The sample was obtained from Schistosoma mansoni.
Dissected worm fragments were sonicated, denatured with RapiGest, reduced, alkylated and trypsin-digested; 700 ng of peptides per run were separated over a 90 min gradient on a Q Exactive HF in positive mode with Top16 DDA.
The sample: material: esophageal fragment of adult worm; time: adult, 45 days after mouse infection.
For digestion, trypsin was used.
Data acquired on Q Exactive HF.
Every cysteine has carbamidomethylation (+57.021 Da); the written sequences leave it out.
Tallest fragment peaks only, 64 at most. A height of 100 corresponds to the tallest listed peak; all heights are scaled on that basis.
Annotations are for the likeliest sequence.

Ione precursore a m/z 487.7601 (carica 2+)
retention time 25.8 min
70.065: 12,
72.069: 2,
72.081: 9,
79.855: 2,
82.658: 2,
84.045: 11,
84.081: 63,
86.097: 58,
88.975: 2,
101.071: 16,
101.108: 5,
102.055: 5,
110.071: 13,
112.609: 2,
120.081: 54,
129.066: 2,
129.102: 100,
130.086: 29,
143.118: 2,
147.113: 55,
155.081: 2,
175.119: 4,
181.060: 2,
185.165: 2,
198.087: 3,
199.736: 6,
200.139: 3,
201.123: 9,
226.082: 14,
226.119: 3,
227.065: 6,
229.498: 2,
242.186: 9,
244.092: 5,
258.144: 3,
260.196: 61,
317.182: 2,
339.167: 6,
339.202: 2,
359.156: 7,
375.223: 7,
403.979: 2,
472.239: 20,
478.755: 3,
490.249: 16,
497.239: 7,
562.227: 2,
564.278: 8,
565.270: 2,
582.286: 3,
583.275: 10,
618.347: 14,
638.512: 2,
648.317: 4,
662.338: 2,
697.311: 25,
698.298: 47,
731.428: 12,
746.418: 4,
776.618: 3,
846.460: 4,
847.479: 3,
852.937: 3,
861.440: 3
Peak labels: 147.113 y1 | 260.196 y2 | 375.223 y3 | 490.249 y4 | 618.347 y5 | 731.428 y6 | 846.460 y7 | 244.092 b2 | 129.102 y1-H2O | 130.086 y1-NH3 | 242.186 y2-H2O | 472.239 y4-H2O | 226.082 b2-H2O | 227.065 b2-NH3 | 339.167 b3-H2O | 582.286 b5-H2O | 583.275 b5-NH3 | 697.311 b6-H2O | 698.298 b6-NH3 | 101.071 a1 | 478.755 parent-H2O^2+ | 359.156 int KDD | 84.045 Q-NH3 immonium | 84.081 K-NH3 immonium | 86.097 L/I immonium | 101.108 K immonium
Sequence: QDLKDDLK (0.99)
PTMs: none
Calculated mass: 973.5080 Da
Precursor mass error: -2.4 ppm
Share of listed intensity explained: 76%
Bond coverage: 7 of 7
Neutral mass: 973.506 Da